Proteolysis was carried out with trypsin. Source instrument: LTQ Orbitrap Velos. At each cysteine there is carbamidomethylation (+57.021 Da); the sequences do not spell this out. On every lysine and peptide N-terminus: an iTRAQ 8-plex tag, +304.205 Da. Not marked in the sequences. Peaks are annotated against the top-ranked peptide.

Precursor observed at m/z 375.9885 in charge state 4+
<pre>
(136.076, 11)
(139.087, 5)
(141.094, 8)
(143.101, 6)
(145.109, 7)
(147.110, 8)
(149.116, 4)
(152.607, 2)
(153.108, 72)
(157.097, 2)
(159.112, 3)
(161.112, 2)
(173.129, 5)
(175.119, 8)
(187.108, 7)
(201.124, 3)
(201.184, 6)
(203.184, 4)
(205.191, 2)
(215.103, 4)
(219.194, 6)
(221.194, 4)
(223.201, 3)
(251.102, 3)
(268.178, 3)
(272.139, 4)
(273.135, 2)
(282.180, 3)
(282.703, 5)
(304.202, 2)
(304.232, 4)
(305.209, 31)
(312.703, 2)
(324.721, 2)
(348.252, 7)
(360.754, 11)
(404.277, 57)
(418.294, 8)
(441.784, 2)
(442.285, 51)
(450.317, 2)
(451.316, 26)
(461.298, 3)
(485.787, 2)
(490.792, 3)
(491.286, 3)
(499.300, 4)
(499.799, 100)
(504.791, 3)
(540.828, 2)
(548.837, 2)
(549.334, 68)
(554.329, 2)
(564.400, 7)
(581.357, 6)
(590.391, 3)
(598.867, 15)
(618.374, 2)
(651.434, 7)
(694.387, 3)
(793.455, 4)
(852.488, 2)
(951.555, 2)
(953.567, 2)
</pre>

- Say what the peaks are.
  immonium Y (136.076), y(1) (175.119), internal-VD-CO (187.108), internal-VD (215.103), cleaved tag (305.209), y(3) 2+ (360.754), b(1) (404.277), y(4) 2+ (442.285), y(5)-H2O 2+ (490.792), y(5)-NH3 2+ (491.286), y(5) 2+ (499.799), y(6) 2+ (549.334), b(3) (618.374)

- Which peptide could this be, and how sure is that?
  - VVDYIKR [95%]

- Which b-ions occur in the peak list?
  b1 and b3.

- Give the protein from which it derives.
  Glutathione S-transferase (PTTT1_LOCUS40471, A0A8J9XAF6), residues 203 to 209.

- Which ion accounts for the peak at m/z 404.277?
  At m/z 404.277 the ion is b(1), which denotes the first residue (V), charge 1+.